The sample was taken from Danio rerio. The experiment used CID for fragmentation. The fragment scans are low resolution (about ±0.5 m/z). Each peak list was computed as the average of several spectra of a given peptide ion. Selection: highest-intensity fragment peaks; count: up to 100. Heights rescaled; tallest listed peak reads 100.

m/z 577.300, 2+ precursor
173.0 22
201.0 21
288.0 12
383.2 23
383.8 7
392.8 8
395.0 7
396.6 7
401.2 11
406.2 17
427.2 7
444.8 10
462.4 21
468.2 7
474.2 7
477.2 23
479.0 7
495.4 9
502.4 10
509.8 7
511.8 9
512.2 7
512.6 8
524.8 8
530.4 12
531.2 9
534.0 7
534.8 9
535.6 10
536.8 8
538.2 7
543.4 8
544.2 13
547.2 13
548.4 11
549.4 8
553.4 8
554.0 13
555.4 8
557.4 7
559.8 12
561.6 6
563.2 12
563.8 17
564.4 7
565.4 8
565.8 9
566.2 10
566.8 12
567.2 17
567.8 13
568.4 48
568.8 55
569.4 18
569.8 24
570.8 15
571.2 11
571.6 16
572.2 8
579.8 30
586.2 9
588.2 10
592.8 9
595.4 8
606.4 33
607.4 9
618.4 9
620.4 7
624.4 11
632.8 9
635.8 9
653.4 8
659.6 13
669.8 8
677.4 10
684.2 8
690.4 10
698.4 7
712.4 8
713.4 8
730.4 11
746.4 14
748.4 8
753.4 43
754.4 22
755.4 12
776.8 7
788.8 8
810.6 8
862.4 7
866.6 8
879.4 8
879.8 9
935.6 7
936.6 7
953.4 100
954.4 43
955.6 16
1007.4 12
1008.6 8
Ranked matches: {"TVSLFEAMQK": "99%"}
Monoisotopic mass: 1152.5849 Da
Matched intensity: 37%
Cleavages seen: 8 of 9
Fragment assignments:
173.0  a2
201.0  b2
288.0  b3
383.2  b4-H2O
401.2  b4
406.2  y3
477.2  y4
568.4  prec-H2O(2+)
606.4  y5
607.4  y5+i
677.4  b6
730.4  b7-H2O
748.4  b7
753.4  y6
754.4  y6+i
866.6  y7
879.4  b8
953.4  y8
954.4  y8+i
1007.4  b9
1008.6  b9+i